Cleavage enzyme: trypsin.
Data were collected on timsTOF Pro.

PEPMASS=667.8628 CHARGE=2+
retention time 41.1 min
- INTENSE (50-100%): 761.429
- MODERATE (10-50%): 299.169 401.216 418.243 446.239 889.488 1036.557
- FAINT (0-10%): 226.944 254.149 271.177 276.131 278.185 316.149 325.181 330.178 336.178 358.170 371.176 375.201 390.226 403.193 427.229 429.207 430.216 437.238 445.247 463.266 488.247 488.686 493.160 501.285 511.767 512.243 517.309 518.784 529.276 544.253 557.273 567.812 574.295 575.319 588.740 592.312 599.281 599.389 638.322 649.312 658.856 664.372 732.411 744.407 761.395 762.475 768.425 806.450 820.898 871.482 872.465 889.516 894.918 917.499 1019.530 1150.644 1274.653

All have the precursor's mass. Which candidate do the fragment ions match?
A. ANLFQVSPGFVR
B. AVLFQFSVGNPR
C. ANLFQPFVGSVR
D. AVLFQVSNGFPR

ANLFQPFVGSVR, listed as C. b and y ions matched: 9 for A, 0 for B, 13 for C and 0 for D.

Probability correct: 0.99
Explained peaks: 418.243 = y4; 517.309 = y5 +V; 664.372 = y6 +F; 761.429 = y7 +P; 889.488 = y8 +Q; 445.247 = y8++; 1036.557 = y9 +F; 518.784 = y9++; 575.319 = y10++ +L; 299.169 = b3 +ANL; 446.239 = b4 +F; 574.295 = b5 +Q; 917.499 = b8 +PFV; 401.216 = y4-NH3; 744.407 = y7-NH3; 871.482 = y8-H2O; 872.465 = y8-NH3; 1019.530 = y9-NH3; 429.207 = b4-NH3; 557.273 = b5-NH3; 271.177 = a3; 658.856 = parent-H2O++; 276.131 = int. FQ; 375.201 = int. NLF; 488.247 = int. PFVGS